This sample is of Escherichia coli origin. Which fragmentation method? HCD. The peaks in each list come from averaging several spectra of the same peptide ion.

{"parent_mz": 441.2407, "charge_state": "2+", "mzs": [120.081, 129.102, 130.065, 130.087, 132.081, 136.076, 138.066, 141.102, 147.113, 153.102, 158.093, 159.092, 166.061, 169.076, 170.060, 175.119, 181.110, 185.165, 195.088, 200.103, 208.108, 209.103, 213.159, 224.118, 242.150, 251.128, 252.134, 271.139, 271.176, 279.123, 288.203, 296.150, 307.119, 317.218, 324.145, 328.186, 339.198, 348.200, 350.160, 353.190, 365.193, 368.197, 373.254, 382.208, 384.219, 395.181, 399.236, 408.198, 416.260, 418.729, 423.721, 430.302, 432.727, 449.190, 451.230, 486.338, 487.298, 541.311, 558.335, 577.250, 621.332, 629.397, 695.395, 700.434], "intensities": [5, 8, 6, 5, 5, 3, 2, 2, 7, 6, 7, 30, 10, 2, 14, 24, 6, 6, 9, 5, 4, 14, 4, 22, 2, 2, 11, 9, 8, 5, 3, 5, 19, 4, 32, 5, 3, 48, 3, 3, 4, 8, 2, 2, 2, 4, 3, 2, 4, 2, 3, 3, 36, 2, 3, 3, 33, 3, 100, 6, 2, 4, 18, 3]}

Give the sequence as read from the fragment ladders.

The neutral mass of the precursor (m/z 441.2407, 2+) is 880.467 Da.

For the y series, read from the C-terminus and start from water plus a proton (19.018):
y1 175.119: +156.101 = R
y2 288.203: +113.084 = L/I
y3 416.260: +128.057 = Q
y4 487.298: +71.038 = A
y5 558.335: +71.037 = A
y6 695.395: +137.060 = H
Taking the last y ion from MH+ leaves 186.08 = W

The b-ion series, read from the N-terminus, with a start of 1.007 (one proton):
b2 324.145: +323.138 = possibly H + W (order not shown)
b3 395.181: +71.036 = A

With a calculated mass of 880.467 Da, WHAAQIR is the matched peptide. These steps cannot tell L from I.

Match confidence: very strong
Peaks accounted for:
mz,ion
558.34,y5
348.20,y6++
432.73,prec-NH3++
487.30,y4
324.15,b2
159.09,Imm-W
175.12,y1
695.40,y6
209.10,int(HA)
271.14,int(AAQ)
271.18,y2-NH3
158.09,y1-NH3
181.11,int(HA-CO)
577.25,b5-NH3
200.10,int(AQ)
296.15,a2
395.18,b3
416.26,y3
288.20,y2
541.31,y5-NH3
399.24,y3-NH3
408.20,int(HAAQ)
384.22,int(AAQI)
242.15,int(QI)